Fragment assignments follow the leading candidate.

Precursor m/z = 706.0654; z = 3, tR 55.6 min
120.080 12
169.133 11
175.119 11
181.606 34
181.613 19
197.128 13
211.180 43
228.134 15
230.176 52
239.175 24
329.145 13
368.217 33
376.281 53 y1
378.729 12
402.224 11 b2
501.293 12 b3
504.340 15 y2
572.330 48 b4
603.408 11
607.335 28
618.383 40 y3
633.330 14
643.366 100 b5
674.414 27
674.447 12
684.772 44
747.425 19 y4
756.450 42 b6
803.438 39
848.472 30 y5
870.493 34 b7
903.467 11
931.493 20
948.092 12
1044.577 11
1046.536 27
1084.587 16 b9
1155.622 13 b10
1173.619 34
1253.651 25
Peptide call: [+229.1629]-GDVAALNVDALTENQK[+229.1629]
Assignment confidence: confident, 99%
Mods: a TMT 6/10/11-plex tag on the N-terminus and a TMT 6/10/11-plex tag on K16
Elemental formula: C85[13C]8H156N22[15N]2O31
Monoisotopic mass: 2115.1577 Da
Mass error: +7.9 ppm
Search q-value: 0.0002
Protein: Leucine--tRNA ligase (leuS, P07813)
Protein positions: 684-699
Precursor neutral mass: 2115.174 Da
Residues whose order the peaks leave open: G1-D2, V8-D9

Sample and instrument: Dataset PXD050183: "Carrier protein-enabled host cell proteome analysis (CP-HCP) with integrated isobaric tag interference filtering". Organism: Escherichia coli. The study tests how a high-abundance recombinant protein (BSA) interferes with quantification of E. coli host cell proteins in TMT-multiplexed carrier-proteome experiments. It compares MS2 and MS3 (SPS with real-time search) acquisition methods and introduces an interference detection channel to flag co-isolation and co-fragmentation. Recorded for this sample: strain: DH5-alpha; material: cell lysate digest; medium: LB broth. Digestion of the proteins employed trypsin. The fragmentation method was HCD, and the measurements were made on Orbitrap Fusion.